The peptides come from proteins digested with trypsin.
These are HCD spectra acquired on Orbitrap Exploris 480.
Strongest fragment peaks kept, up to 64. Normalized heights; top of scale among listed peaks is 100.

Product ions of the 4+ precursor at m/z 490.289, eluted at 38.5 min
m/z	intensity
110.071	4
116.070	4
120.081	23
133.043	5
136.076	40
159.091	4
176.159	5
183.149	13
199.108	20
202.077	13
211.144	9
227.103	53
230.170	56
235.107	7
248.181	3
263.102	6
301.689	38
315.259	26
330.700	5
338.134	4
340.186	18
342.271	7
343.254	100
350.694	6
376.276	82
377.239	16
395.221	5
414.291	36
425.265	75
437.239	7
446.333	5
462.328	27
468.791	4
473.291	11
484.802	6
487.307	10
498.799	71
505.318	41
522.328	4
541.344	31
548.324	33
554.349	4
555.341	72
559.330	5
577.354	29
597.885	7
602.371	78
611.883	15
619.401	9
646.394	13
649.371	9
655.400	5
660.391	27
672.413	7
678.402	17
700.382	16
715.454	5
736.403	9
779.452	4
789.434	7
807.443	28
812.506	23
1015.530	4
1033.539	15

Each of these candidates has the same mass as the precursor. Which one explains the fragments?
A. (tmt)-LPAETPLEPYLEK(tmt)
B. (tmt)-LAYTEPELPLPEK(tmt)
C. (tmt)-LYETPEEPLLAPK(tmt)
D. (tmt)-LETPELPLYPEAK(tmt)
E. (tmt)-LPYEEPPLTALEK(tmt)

B, which is (tmt)-LAYTEPELPLPEK(tmt).

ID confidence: 0.99
Ions assigned: {"y1 +K(tmt)": 376.276, "y2 +E": 505.318, "y3 +P": 602.371, "y3++": 301.689, "y4 +L": 715.454, "y5 +P": 812.506, "b1 +(tmt)-L": 343.254, "b2 +A": 414.291, "b3 +Y": 577.354, "b4 +T": 678.402, "b5 +E": 807.443, "b7 +PE": 1033.539, "y2-H2O": 487.307, "b4-H2O": 660.391, "b5-H2O": 789.434, "b7-H2O": 1015.530, "a1": 315.259, "a5": 779.452, "internal LP-CO": 183.149, "internal EP-CO": 199.108, "internal LP": 211.144, "internal EP": 227.103, "internal AY": 235.107, "internal PEL": 340.186, "internal PELP": 437.239, "imm(Y)": 136.076, "whole tag": 230.170}